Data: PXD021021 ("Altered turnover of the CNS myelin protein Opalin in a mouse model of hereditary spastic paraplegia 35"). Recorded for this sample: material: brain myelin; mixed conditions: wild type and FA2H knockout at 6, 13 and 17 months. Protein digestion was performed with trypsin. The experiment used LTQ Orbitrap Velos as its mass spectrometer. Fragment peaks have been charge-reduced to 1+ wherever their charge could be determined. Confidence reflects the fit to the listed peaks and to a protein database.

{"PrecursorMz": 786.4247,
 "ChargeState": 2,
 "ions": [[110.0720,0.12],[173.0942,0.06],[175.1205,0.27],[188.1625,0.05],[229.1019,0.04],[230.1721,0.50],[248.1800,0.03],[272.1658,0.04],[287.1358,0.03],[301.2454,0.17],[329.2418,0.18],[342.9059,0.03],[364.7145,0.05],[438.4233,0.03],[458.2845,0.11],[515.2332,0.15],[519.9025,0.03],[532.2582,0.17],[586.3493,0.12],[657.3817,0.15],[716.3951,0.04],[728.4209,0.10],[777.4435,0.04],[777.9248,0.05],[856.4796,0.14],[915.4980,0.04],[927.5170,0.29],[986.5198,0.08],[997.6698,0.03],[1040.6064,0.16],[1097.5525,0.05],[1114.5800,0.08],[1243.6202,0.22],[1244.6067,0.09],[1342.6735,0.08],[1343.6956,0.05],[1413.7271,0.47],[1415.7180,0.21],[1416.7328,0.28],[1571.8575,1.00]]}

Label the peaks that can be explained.
175.1205 (y1 +R) | 532.2582 (y4 +PME) | 986.5198 (y9) | 1114.5800 (y10 +Q) | 1243.6202 (y11 +E) | 329.2418 (b1 +[TMT6plex]-V) | 458.2845 (b2 +E) | 586.3493 (b3 +Q) | 657.3817 (b4 +A) | 728.4209 (b5 +A) | 856.4796 (b6 +Q) | 927.5170 (b7 +A) | 1040.6064 (b8 +I) | 287.1358 (y2-NH3) | 515.2332 (y4-NH3) | 1097.5525 (y10-NH3) | 301.2454 (a1) | 777.9248 (precursor-NH3^2) | 1571.8575 (precursor) | 229.1019 (PM internal) | 230.1721 (tag ion)

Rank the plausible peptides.
[TMT6plex]-VEQAAQAIPMER, near certain, 99%

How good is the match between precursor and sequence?
Theoretical m/z 786.4243; mass error +0.5 ppm.

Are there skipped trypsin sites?
Missed sites: 0.